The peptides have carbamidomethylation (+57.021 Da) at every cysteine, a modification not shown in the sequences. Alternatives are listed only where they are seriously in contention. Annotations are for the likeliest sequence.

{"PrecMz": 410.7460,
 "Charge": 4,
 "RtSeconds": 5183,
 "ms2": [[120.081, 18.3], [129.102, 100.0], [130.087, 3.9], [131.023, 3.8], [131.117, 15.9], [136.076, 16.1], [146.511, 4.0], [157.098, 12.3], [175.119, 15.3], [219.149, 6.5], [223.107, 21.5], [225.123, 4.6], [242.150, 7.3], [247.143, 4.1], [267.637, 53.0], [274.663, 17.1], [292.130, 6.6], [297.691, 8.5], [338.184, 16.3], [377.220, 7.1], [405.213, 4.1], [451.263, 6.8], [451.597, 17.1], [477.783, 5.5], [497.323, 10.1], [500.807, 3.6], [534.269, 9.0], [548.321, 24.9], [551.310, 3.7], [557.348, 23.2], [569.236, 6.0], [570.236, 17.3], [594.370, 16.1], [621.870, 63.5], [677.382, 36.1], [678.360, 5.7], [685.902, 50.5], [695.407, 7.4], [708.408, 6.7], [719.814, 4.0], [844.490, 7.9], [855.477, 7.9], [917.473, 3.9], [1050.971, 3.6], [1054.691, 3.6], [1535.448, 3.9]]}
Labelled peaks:
mz,ion
129.102,a2
136.076,Imm-Y
157.098,b2
175.119,y1
242.150,int LQ
274.663,y4^2
338.184,y2
451.263,y3
500.807,y8^2
548.321,y4
557.348,y9^2
621.870,y10^2
677.382,y11-17^2
685.902,y11^2
Match: GVLQEIRPAKPLYR - confident, 99%
Chemical formula: C75H126N22O19
Calculated monoisotopic mass: 1638.9570 Da
Intensity explained: 57%
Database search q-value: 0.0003
Protein match: Mitochondrial escape protein 2 (YME2, P32843)
Residues: 756-769
Order not fixed by the main ion series: G1-V2, R7-K10

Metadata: Species sampled: Saccharomyces cerevisiae. Conditions of this sample: material: mitochondria. Digested with trypsin. Spectrometer: Orbitrap Exploris 480.